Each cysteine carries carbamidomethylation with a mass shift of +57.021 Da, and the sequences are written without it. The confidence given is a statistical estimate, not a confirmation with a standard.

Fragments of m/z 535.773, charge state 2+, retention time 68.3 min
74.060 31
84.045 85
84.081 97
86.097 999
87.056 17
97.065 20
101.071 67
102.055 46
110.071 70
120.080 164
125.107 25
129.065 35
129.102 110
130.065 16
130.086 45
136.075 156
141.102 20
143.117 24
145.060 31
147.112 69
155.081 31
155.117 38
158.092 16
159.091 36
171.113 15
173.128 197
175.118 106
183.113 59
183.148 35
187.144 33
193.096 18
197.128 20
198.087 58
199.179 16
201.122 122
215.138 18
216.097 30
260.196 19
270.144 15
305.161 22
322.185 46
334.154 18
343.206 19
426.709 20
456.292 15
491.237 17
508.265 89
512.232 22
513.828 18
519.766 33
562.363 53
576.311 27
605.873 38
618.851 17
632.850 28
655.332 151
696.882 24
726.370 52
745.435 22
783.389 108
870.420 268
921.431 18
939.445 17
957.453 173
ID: LSSGAFWFR - 99%
Mods: none; Elemental formula: C52H71N13O12; Calculated mass: 1069.5345 Da; Source protein: Microfibril-associated glycoprotein 4 (MFAP4, P55083); Protein positions: 202-210; Protein's organism: Homo sapiens; Order not fixed by the main ion series: none
Peak identities:
86.097,imm L/I
101.071,GA-CO internal
120.080,imm F
129.065,GA internal
145.060,SG internal
158.092,y1-NH3+
159.091,imm W
173.128,a2+
175.118,y1+
183.113,b2-H2O+
198.087,SGA-H2O internal
201.122,b2+
216.097,SGA internal
270.144,b3-H2O+
305.161,y2-NH3+
322.185,y2+
334.154,FW internal
426.709,y7-H2O++
491.237,y3-NH3+
508.265,y3+
655.332,y4+
726.370,y5+
783.389,y6+
870.420,y7+
939.445,y8-H2O+
957.453,y8+

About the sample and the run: The sample material stems from Homo sapiens. The sample: material: lung tissue; clinical group: lung adenocarcinoma tumor; method: nanoLC-MS/MS, Q Exactive Plus, data-dependent, label-free. The fragments were produced by HCD.